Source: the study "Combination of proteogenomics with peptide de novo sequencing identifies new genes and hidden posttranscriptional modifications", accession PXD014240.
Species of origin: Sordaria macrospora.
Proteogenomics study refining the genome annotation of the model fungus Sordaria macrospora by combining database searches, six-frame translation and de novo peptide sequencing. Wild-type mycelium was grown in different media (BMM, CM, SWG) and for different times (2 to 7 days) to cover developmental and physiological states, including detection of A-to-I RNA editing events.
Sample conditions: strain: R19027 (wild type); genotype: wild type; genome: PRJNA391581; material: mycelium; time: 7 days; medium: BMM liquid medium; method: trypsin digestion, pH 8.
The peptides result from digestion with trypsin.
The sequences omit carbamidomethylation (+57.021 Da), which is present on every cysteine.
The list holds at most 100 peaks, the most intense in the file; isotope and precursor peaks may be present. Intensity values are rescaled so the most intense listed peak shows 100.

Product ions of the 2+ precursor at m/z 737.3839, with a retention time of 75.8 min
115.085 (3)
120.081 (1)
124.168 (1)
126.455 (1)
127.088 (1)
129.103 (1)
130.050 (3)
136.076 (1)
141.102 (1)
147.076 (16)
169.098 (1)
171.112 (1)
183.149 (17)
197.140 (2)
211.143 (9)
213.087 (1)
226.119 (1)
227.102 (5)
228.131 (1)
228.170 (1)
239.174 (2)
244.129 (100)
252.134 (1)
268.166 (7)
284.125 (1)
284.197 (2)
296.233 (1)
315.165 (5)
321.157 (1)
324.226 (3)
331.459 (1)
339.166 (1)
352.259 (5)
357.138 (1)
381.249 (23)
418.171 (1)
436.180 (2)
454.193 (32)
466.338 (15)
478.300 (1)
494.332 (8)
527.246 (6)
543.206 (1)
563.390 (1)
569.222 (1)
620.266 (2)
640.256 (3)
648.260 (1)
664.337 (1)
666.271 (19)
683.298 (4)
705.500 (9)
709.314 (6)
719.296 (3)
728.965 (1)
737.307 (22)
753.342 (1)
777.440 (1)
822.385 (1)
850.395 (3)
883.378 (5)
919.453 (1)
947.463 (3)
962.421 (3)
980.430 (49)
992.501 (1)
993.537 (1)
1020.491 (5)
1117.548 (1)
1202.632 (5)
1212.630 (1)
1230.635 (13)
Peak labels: 130.050 y1-17, 141.102 int. AP-28, 147.076 y1, 169.098 int. AP, 171.112 b2, 183.149 int. LP-28, 211.143 int. LP, 213.087 int. DP, 226.119 y2-18, 227.102 y2-17, 244.129 y2, 252.134 int. PPG, 268.166 int. GLP, 284.125 int. PDA, 284.197 b3, 315.165 y3, 324.226 int. LPI, 339.166 int. PPGS, 357.138 int. PGSD, 381.249 b4, 454.193 int. PPGSD, 466.338 a5, 494.332 b5, 527.246 y5, 569.222 int. PGSDPD, 883.378 y9, 962.421 y10-18, 980.430 y10, 1202.632 a13, 1212.630 b13-18, 1230.635 b13
Top hit: LGLPIPPGSDPDAPQ
How sure: firm
Could also be: none in contention
Modifications: none
Formula: C66H104N16O22
Theoretical neutral mass: 1472.7511 Da
Bonds covered: 9 of 14
Source protein: triacylglycerol lipase (SMACR_02199, A0A8S8ZSX2)
Protein positions: 356-370
Neutral mass: 1472.753 Da
Specificity: one end was not made by the enzyme
Residues the ladder does not order: L1-G2, P7-D10, P11-D12